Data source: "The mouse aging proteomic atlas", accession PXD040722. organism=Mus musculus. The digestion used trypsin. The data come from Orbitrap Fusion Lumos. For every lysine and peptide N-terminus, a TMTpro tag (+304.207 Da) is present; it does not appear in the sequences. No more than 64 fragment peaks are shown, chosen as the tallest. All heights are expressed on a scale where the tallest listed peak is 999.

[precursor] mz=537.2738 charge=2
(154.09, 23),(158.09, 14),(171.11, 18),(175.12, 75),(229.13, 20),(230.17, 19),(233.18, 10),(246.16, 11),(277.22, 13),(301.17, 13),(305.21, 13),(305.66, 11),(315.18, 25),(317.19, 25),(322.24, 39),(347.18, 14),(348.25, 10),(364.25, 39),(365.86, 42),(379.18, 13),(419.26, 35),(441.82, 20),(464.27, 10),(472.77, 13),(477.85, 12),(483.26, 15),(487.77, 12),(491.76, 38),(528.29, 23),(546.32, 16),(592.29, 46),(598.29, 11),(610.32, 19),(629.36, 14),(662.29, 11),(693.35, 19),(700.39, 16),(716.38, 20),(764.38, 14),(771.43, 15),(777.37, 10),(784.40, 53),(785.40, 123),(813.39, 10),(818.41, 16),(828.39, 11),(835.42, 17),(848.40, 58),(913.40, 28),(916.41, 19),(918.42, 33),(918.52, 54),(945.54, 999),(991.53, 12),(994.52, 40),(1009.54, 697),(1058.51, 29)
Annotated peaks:
y1	175.12
y2	246.16
y3	317.19
b3	610.32
b5	828.39
y1-NH3	158.09
y2-NH3	229.13
b3-CH4SO	546.32
b4-CH4SO	693.35
a1	364.25
whole tag	305.21
Top hit: SM[Oxidation]AM[Oxidation]AAR
Conf.: 0.90
Alternatives: n/a
Modified residues: oxidation on M2 and oxidation on M4
Elemental formula: C36[13C]7H77N11[15N]2O14S2
Calculated monoisotopic mass: 1072.5330 Da
Mass error: +0.1 ppm
Intensity explained: 9%
Cleavages seen: 4 of 6
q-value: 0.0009
Protein: Myosin-9 (Myh9, Q8VDD5)
Location: 1606-1612
Organism: Mus musculus
Observed mass: 1072.533 Da
Order taken from the database: S1-A3